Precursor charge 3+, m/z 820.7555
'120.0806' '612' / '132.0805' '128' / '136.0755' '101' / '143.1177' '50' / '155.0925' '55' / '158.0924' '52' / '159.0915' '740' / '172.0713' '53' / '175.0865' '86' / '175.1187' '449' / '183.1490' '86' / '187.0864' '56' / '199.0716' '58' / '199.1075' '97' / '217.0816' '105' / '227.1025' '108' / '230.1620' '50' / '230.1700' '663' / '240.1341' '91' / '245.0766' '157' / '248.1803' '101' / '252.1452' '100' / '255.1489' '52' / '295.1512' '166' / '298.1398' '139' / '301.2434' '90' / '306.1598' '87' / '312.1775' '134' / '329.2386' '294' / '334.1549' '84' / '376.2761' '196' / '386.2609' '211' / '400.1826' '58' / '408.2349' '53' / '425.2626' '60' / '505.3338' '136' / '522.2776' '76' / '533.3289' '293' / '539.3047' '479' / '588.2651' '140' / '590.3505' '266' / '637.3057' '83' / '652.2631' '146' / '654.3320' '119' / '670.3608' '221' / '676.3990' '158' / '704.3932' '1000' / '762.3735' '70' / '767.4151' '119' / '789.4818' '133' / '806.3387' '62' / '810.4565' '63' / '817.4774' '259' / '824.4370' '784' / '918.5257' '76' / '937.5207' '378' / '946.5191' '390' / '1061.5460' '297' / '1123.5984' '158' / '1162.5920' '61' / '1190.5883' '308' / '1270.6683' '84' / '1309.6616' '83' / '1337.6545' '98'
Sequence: [TMT6plex]-VGFGNLEDEFWLGLDNIHR - 0.99
PTMs: a TMT 6/10/11-plex tag on the N-terminus
Elemental formula: C110[13C]4H167N28[15N]O32
Precursor mass error: +0.4 ppm
Share of listed intensity explained: 81%
Cleavages seen: 18 of 18
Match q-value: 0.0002
Source protein: Tenascin-R (Tnr, F1LQ63)
Position in protein: 1199-1217
Organism: Rattus norvegicus
Peaks accounted for:
Imm-F	120.0806
y1-NH3	158.0924
Imm-W	159.0915
int(GN)	172.0713
y1	175.1187
int(ED-CO)	217.0816
cleaved tag	230.1700
int(ED)	245.0766
y2-NH3	295.1512
a1	301.2434
int(FW-CO)	306.1598
y2	312.1775
b1	329.2386
int(FW)	334.1549
b2	386.2609
int(GLDN)	400.1826
y3-NH3	408.2349
y3	425.2626
a3	505.3338
y4-NH3	522.2776
b3	533.3289
y4	539.3047
b4	590.3505
y5-NH3	637.3057
y5	654.3320
a5	676.3990
b5	704.3932
y6	767.4151
a6	789.4818
b6	817.4774
y7	824.4370
a7	918.5257
y8	937.5207
b7	946.5191
b8	1061.5460
y9	1123.5984
a9	1162.5920
b9	1190.5883
y10	1270.6683
a10	1309.6616
b10	1337.6545

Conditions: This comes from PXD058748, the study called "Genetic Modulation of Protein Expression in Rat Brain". The sample was taken from Rattus norvegicus. Conditions of this sample: material: whole brain. Protein digestion was performed with trypsin. Instrument = Orbitrap Fusion; fragmentation = HCD.